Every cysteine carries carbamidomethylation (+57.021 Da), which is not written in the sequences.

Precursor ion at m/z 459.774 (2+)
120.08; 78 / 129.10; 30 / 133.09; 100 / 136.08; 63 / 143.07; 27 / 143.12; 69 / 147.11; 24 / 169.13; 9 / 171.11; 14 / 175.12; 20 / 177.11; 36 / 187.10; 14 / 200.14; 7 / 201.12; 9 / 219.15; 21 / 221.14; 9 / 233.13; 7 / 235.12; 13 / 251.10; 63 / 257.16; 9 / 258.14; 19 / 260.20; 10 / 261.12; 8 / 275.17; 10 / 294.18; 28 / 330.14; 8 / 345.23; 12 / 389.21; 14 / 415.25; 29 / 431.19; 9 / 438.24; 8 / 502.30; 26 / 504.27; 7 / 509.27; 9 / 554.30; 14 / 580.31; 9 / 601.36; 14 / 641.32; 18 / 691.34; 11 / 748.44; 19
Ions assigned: 147.11: y1 +K, 275.17: y2 +Q, 389.21: y3 +N, 502.30: y4 +I, 601.36: y5 +V, 748.44: y6 +F, 171.11: b2 +GI, 129.10: y1-H2O, 257.16: y2-H2O, 258.14: y2-NH3, 143.12: a2, 120.08: imm. F
Proposed sequence: GIFVINQK
Chance of being right: 99%
Modified residues: none
Calculated monoisotopic mass: 917.5335 Da
Bonds covered: 6 of 7
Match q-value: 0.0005
Protein match: Desmoglein-1 (DSG1, Q02413)
Residues: 98-105
Protein's organism: Homo sapiens
Termini: one end was not made by the enzyme

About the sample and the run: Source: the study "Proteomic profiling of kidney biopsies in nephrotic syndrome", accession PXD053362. The sample was taken from Homo sapiens. Sample conditions: material: laser-microdissected kidney biopsy tissue (FFPE); clinical group: idiopathic nephrotic syndrome. Proteins were proteolysed with trypsin. Spectra were recorded on Orbitrap Exploris 480 using HCD fragmentation.